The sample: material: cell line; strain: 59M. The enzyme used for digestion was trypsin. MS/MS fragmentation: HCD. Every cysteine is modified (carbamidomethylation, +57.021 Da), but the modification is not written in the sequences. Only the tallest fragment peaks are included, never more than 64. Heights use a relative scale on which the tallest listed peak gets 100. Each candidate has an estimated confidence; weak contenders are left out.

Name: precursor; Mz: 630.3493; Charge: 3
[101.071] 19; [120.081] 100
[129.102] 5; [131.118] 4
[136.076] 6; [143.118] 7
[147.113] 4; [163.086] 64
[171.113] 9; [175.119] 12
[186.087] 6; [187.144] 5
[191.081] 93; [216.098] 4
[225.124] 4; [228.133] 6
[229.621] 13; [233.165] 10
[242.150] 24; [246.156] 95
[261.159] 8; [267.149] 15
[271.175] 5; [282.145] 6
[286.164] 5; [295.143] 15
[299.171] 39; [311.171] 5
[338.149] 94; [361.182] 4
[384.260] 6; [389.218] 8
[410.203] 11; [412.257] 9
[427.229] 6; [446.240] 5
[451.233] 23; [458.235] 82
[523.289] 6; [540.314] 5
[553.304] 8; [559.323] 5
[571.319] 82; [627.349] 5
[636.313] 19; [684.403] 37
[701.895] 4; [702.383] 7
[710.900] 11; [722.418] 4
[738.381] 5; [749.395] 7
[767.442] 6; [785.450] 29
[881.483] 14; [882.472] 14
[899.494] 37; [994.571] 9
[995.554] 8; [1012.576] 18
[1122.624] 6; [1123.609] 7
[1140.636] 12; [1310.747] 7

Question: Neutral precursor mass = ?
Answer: 1888.026 Da [(m/z − 1.00728) × 3].

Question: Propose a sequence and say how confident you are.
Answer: (carb)-FFLQGIQLNTILPDAR
Assignment confidence: very high, 99%

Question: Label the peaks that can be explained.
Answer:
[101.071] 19 imm Q; [120.081] 100 imm F
[129.102] 5 ?; [131.118] 4 ?
[136.076] 6 ?; [143.118] 7 int(GI-CO)
[147.113] 4 ?; [163.086] 64 a1
[171.113] 9 int(GI); [175.119] 12 y1
[186.087] 6 int(QG); [187.144] 5 ?
[191.081] 93 b1; [216.098] 4 int(NT)
[225.124] 4 ?; [228.133] 6 int(LN)
[229.621] 13 y4++; [233.165] 10 int(FL-CO)
[242.150] 24 int(LQ); [246.156] 95 y2
[261.159] 8 int(FL); [267.149] 15 ?
[271.175] 5 ?; [282.145] 6 ?
[286.164] 5 y5++; [295.143] 15 ?
[299.171] 39 int(LQG); [311.171] 5 ?
[338.149] 94 b2; [361.182] 4 y3
[384.260] 6 ?; [389.218] 8 int(FLQ)
[410.203] 11 ?; [412.257] 9 int(LQGI)
[427.229] 6 int(QGIQ); [446.240] 5 int(FLQG)
[451.233] 23 b3; [458.235] 82 y4
[523.289] 6 ?; [540.314] 5 ?
[553.304] 8 y5-H2O; [559.323] 5 ?
[571.319] 82 y5; [627.349] 5 ?
[636.313] 19 b5; [684.403] 37 y6
[701.895] 4 ?; [702.383] 7 ?
[710.900] 11 y13-H2O++; [722.418] 4 ?
[738.381] 5 ?; [749.395] 7 b6
[767.442] 6 y7-H2O; [785.450] 29 y7
[881.483] 14 y8-H2O; [882.472] 14 y8-NH3
[899.494] 37 y8; [994.571] 9 y9-H2O
[995.554] 8 y9-NH3; [1012.576] 18 y9
[1122.624] 6 y10-H2O; [1123.609] 7 y10-NH3
[1140.636] 12 y10; [1310.747] 7 y12

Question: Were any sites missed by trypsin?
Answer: No missed sites.